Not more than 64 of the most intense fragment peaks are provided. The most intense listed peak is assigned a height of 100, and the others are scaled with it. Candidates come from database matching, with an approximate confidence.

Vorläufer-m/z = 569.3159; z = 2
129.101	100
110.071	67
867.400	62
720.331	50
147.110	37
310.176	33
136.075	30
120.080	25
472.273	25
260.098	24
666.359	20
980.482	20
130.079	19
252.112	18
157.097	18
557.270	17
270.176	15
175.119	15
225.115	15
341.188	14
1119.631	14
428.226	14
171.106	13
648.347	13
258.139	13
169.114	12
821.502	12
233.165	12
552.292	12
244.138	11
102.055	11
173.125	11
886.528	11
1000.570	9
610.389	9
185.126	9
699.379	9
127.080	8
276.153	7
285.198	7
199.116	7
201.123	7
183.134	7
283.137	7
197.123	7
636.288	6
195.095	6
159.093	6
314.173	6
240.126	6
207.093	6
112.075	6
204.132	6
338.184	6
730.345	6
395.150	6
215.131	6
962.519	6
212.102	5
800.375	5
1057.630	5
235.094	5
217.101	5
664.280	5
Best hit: HNLTSLPVEK (99%)
Modifications: none | Molecular formula: C50H84N14O16 | Theoretical neutral mass: 1136.6190 Da | Precursor mass error: -1.5 ppm | Intensity explained: 22% | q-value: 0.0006 | Observed mass: 1136.617 Da | Stretches of unproven order: L3-L6, P7-V8
Interpreted peaks: 102.055 E immonium; 110.071 H immonium; 147.110 y1; 252.112 b2; 276.153 y2; 472.273 y4; 648.347 b6-H2O; 666.359 b6; 886.528 y8; 1000.570 y9

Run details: The enzyme used for digestion was trypsin.